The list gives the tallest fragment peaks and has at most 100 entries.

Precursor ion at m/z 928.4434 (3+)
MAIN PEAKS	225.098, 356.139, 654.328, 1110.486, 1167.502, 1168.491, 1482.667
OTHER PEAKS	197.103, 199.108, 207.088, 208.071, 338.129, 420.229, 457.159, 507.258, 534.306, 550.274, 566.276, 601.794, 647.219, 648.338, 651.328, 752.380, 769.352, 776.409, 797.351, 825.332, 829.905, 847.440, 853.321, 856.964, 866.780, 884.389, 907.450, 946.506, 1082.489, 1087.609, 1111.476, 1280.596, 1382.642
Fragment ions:
225.10  b2
356.14  b3
1167.50  y10
1110.49  y9
1482.67  y13
654.33  y5
601.79  b11^2
1280.60  y11
507.26  y4
769.35  y6
338.13  b3-H2O
884.39  y7
651.33  b12^2
420.23  y3
752.38  b7
457.16  int PEDD
566.28  b10^2
197.10  a2
199.11  int PT
534.31  int PTVVH
207.09  b2-H2O
Sequence: SHMPTVVHNQAVTTLGPEDDFSC(cam)LK
How sure: almost certain, 99%
PTMs: carbamidomethylation on C23; Chemical formula: C119H187N33O40S2; Explained intensity: 72%

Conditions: Sample from Arabidopsis thaliana. Cleaved with trypsin. Acquisition instrument: Q Exactive.